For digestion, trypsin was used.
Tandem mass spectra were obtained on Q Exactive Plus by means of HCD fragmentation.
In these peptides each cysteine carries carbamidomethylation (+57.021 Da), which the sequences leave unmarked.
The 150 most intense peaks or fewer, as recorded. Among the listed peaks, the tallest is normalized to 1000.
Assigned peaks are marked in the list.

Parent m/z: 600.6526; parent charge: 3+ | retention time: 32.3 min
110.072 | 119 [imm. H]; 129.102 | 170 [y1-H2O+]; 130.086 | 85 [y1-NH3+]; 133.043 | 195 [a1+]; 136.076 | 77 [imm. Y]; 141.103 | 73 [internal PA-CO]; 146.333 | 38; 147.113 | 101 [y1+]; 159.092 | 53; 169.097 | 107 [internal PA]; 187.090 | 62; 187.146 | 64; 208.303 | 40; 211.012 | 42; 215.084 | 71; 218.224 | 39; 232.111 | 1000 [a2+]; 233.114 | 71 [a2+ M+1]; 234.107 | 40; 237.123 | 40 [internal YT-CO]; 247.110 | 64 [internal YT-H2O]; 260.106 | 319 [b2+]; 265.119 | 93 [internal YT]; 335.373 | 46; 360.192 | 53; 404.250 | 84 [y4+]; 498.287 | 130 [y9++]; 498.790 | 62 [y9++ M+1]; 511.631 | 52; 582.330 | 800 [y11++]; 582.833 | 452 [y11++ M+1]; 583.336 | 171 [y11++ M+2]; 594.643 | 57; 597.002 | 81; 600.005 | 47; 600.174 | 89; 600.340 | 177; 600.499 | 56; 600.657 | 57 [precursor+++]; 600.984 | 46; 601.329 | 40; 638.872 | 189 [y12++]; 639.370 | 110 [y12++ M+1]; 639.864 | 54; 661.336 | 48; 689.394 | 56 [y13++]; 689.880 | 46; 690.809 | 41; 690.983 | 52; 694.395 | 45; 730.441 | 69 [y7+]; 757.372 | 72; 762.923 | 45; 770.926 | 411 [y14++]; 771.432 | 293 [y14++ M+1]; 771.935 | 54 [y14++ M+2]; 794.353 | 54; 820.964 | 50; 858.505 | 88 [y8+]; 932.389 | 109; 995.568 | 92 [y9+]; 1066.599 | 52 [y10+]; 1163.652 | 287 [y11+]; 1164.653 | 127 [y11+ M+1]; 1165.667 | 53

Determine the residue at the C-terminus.
Lysine, written K.

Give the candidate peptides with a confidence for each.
{"CVYTIPAHQNLVTGVK": "99%"}

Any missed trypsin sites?
No, none.

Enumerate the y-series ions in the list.
y1, y4, y7, y8, y9, y10, y11, y12, y13 and y14.

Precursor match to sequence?
Taking 600.6539 as the calculated m/z, the error equals -2.2 ppm.

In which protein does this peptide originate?
U4/U6 small nuclear ribonucleoprotein Prp4 (PRPF4, O43172), residues 441 to 456.